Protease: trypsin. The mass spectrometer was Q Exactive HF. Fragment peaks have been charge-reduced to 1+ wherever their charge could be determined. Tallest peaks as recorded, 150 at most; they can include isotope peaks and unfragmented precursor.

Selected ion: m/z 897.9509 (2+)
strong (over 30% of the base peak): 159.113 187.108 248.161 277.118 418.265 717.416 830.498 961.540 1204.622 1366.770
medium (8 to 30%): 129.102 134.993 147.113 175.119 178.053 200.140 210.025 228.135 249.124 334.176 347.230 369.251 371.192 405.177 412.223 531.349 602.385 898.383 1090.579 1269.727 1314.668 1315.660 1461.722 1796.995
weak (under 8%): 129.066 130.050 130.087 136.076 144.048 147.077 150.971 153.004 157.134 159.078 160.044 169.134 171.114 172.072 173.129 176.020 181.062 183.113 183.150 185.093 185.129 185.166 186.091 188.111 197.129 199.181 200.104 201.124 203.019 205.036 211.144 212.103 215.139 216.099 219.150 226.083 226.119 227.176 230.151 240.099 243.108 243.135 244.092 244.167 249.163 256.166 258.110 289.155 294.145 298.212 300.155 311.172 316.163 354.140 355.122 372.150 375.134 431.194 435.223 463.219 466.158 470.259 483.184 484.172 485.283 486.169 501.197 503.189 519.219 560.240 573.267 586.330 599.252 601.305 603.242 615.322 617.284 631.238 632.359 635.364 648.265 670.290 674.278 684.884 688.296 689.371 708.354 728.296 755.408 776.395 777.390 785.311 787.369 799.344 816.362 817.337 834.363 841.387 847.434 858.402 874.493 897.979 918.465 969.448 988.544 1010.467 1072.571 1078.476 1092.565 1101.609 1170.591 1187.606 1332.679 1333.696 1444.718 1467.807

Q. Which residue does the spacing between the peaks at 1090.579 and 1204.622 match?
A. The residue matching the gap of 114.043 is asparagine (N), residue mass 114.043.

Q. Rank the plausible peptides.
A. SVFEQNEMIDAIAVTK - very strong, 99%

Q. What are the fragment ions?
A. 418.27 (y4) | 961.54 (y9) | 1204.62 (y11) | 277.12 (int(FE)) | 717.42 (y7) | 830.50 (y8) | 159.11 (a2) | 187.11 (b2) | 248.16 (y2) | 1315.66 (y12-NH3) | 1090.58 (y10) | 334.18 (b3) | 602.39 (y6) | 129.10 (y1-H2O) | 249.12 (int(FE-CO)) | 347.23 (y3) | 147.11 (y1) | 405.18 (int(FEQ)) | 531.35 (y5) | 1314.67 (y12-H2O) | 1461.72 (y13) | 371.19 (int(DAIA)) | 463.22 (b4) | 1332.68 (y12) | 130.09 (y1-NH3) | 244.09 (int(NE)) | 372.15 (int(EQN)) | 240.10 (int(EQ-H2O)) | 201.12 (int(VT)) | 258.11 (int(EQ)) | 354.14 (int(EQN-H2O)) | 256.17 (int(AIA)) | 300.16 (int(IDA)) | 375.13 (int(NEM)) | 817.34 (b7-NH3) | 230.15 (y2-H2O) | 243.11 (int(QN)) | 249.16 (y2 isotope) | 431.19 (int(MIDA)) | 834.36 (b7) | 316.16 (b3-H2O) | 226.08 (int(NE-H2O)) | 173.13 (int(VT-CO)) | 183.11 (int(VT-H2O)) | 188.11 (b2 isotope) | 688.30 (b6-NH3) | 185.13 (int(AI)) | 435.22 (a4) | 503.19 (int(QNEM)) | 1072.57 (y10-H2O) | 519.22 (int(FEQN)) | 171.11 (int(AV)) | 157.13 (int(AI-CO)) | 501.20 (int(EQNE)) | 216.10 (int(NE-CO)) | 573.27 (b5-H2O) | 1078.48 (b9) | 1187.61 (y11-NH3)

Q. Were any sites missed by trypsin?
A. No site was missed.